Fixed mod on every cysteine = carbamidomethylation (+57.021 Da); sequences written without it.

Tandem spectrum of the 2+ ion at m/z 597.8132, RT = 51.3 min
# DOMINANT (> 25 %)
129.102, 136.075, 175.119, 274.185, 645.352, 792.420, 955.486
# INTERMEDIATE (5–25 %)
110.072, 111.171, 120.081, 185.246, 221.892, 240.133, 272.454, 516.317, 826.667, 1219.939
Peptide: [-17.0265]-QKYFELEVR
How sure: 0.99
Calculated monoisotopic mass: 1193.6081 Da; Precursor mass error: +3.2 ppm; Source protein: Protein scribble homolog (SCRIB, Q14160); Taxon: Homo sapiens
Explained peaks:
175.119 → y(1)+
274.185 → y(2)+
516.317 → y(4)+
645.352 → y(5)+
792.420 → y(6)+
955.486 → y(7)+
240.133 → b(2)+
120.081 → imm. F
136.075 → imm. Y

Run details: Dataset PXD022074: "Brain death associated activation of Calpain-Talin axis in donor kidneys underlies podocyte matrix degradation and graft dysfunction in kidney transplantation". This sample is of Homo sapiens origin. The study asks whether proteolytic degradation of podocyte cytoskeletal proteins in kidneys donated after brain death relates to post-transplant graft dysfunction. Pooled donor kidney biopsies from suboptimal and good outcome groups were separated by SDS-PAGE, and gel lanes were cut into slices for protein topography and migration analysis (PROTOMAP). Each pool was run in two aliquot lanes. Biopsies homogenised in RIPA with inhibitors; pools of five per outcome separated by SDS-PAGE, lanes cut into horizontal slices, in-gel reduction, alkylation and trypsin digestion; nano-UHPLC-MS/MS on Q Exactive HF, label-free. Protease for the digest: trypsin. Instrument | Q Exactive HF.